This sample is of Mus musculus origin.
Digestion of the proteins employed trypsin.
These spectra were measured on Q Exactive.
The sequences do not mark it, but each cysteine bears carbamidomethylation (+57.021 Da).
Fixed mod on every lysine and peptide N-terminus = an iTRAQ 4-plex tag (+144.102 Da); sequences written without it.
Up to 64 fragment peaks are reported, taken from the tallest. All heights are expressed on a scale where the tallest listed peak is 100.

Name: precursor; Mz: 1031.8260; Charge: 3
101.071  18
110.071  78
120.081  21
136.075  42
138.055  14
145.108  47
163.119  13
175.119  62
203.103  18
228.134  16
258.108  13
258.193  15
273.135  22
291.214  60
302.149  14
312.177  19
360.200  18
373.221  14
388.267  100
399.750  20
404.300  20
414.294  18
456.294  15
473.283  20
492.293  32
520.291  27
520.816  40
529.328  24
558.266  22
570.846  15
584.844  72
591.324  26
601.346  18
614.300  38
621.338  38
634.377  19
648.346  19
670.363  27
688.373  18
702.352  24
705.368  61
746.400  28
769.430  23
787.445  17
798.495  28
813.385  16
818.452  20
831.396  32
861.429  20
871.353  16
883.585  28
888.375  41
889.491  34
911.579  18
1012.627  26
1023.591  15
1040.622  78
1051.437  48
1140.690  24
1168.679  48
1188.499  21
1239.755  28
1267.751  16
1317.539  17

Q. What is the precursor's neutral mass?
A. 3092.456 Da, which is the difference m/z − 1.00728 multiplied by 3.

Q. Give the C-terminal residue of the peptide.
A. That is arginine (R).

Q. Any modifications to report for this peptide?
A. No, none.

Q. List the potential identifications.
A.
1. IRPISSIEQVQSYMEHYCNNSTHR	0.99

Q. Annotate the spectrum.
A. 175.119: y1, 312.177: y2, 614.300: y5, 888.375: y7, 1051.437: y8, 1188.499: y9, 1317.539: y10, 258.193: b1, 414.294: b2, 798.495: b6, 399.750: b6^2, 911.579: b7, 456.294: b7^2, 1040.622: b8, 520.816: b8^2, 1168.679: b9, 584.844: b9^2, 1267.751: b10, 634.377: b10^2, 871.353: y7-NH3, 1023.591: b8-NH3, 883.585: a7, 1012.627: a8, 1140.690: a9, 1239.755: a10, 228.134: int QV, 258.108: int EQ, 101.071: Q immonium, 110.071: H immonium, 136.075: Y immonium, 145.108: tag ion